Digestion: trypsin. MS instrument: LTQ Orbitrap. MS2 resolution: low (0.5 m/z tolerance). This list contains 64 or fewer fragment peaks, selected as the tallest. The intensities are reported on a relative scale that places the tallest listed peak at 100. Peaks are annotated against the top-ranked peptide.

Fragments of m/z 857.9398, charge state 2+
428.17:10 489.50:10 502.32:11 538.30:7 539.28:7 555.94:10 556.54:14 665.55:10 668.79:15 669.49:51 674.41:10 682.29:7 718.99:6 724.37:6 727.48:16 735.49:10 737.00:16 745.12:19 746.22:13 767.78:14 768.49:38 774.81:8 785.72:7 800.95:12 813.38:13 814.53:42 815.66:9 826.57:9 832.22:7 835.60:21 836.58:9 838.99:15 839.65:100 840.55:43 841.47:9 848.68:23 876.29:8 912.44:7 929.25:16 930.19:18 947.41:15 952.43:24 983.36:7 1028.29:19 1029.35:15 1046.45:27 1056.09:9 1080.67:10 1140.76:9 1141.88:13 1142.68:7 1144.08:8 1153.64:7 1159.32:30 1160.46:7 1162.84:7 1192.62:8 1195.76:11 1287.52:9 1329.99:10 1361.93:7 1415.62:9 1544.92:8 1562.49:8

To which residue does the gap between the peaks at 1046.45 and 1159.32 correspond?
Difference 112.87, in line with leucine or isoleucine (L/I) (residue mass 113.08).

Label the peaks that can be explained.
428.17: y3
502.32: b4-H2O
538.30: y4-H2O
556.54: y4
669.49: y5
674.41: b6-H2O
768.49: y6
839.65: y7
840.55: y7 iso1
876.29: b8
947.41: b9
952.43: y8
1046.45: b10
1080.67: y10
1159.32: b11
1160.46: b11 iso1
1195.76: y11
1287.52: b12
1415.62: b13
1544.92: b14-H2O

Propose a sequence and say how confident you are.
EFNEDGALAVLQQFK(+6) - 99%

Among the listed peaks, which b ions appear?
b8, b9, b10, b11, b12 and b13.